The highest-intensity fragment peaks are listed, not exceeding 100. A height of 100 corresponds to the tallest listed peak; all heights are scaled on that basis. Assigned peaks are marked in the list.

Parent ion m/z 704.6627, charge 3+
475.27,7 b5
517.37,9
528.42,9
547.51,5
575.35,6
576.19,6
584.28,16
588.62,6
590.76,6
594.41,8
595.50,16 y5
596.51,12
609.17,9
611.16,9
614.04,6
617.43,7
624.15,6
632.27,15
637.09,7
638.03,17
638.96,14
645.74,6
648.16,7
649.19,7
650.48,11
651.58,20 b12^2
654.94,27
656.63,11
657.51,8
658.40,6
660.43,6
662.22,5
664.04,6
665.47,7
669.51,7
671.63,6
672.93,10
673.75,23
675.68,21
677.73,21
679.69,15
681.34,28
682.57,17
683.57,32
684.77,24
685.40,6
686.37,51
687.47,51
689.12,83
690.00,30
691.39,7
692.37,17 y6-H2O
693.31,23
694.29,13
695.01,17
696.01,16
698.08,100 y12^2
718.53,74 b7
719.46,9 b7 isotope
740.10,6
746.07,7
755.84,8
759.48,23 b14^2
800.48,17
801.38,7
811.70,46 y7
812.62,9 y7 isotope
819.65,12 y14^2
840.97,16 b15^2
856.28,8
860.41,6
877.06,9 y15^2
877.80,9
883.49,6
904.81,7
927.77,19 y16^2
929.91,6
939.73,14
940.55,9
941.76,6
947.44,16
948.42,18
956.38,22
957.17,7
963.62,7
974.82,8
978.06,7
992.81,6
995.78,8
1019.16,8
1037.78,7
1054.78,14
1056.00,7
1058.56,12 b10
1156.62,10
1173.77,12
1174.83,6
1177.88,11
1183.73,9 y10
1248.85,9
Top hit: SNGTDKDPNEDKTDYTIAK (99%)
Error: +0.4 ppm
Explained intensity: 27%

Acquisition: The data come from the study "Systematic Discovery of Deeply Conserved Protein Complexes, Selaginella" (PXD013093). Origin (species): Selaginella moellendorffii. Sample details: run type: fraction series; material: green tissue; extract: native protein extract, size exclusion chromatography; fraction: SEC fraction 03. The proteins were cleaved with trypsin. Spectra were acquired on Orbitrap Fusion Lumos. Expect fragment mass errors of up to 0.5 m/z.